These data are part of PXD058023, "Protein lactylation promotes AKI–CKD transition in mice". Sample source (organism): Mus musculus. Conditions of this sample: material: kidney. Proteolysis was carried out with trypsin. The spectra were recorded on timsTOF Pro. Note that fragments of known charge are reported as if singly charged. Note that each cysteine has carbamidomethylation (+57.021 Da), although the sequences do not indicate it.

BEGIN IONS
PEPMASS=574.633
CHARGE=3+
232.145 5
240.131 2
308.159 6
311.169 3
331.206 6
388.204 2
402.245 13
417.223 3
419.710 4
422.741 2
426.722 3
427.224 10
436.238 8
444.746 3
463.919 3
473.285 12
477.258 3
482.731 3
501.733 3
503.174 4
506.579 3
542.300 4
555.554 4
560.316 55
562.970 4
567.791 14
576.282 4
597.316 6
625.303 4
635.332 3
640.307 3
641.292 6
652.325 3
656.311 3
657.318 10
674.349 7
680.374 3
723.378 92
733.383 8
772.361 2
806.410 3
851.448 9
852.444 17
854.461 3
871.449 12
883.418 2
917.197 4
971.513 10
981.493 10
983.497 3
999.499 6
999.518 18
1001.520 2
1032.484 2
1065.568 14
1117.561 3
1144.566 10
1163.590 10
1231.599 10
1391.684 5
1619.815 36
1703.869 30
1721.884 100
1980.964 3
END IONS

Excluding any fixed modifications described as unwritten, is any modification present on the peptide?
Yes, it is modified: hydroxyisobutyrylation on K7.

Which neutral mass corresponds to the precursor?
It comes to 1720.877 Da, via (m/z − 1.00728) × 3.

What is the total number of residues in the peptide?
15 residues.

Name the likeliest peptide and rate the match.
EKAEAQK[hydroxyisobutyryl]QYSAAVGR, highly likely, 90%

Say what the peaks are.
232.145 -> y2 | 331.206 -> y3 | 402.245 -> y4 | 473.285 -> y5 | 560.316 -> y6 | 723.378 -> y7 | 851.448 -> y8 | 1065.568 -> y9 | 597.316 -> y10++ | 657.318 -> b6 | 871.449 -> b7 | 436.238 -> b7++ | 999.518 -> b8 | 625.303 -> b10++ | 1391.684 -> b12 | 542.300 -> y6-H2O | 417.223 -> y8-H2O++ | 240.131 -> b2-H2O | 311.169 -> b3-H2O | 427.224 -> b7-H2O++ | 981.493 -> b8-H2O | 1144.566 -> b9-H2O | 1231.599 -> b10-H2O | 652.325 -> b11-NH3++ | 971.513 -> a8 | 1721.884 -> precursor

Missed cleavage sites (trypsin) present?
Cleavage did not occur after K2; the total is 1.

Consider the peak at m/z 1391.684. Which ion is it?
Assignment for m/z 1391.684: b12, i.e. the first 12 residues (EKAEAQKQYSAA), charge 1+.

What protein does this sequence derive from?
Inter alpha-trypsin inhibitor, heavy chain 4 (Itih4, A6X935), residues 97 to 111.